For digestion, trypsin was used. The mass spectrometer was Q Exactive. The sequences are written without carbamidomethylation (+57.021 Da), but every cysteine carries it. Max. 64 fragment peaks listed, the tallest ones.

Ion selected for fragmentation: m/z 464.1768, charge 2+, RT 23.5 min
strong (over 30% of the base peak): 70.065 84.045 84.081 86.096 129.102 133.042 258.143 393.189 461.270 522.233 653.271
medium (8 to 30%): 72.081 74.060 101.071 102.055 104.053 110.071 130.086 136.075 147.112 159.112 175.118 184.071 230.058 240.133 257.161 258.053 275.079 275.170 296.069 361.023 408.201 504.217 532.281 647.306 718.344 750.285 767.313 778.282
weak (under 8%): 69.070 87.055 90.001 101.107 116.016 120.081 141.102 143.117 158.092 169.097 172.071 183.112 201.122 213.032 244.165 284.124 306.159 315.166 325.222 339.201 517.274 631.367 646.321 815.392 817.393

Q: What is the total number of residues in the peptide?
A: Peptide length = 7 residues.

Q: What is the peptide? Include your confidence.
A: CNMESMR (0.99)

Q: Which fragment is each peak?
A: {"y(3)": 393.189, "a(1)": 133.042, "Imm-E-H2O": 84.045, "y(5)": 653.271, "y(4)": 522.233, "y(1)": 175.118, "Imm-E": 102.055, "b(2)": 275.079, "y(4)-H2O": 504.217, "y(6)": 767.313, "Imm-M": 104.053, "b(2)-NH3": 258.053, "y(6)-NH3": 750.285, "Imm-N": 87.055, "y(2)": 306.159, "y(1)-NH3": 158.092}

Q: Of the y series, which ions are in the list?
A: y1, y2, y3, y4, y5 and y6.

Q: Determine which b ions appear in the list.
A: b2.

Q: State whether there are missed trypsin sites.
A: No missed cleavages.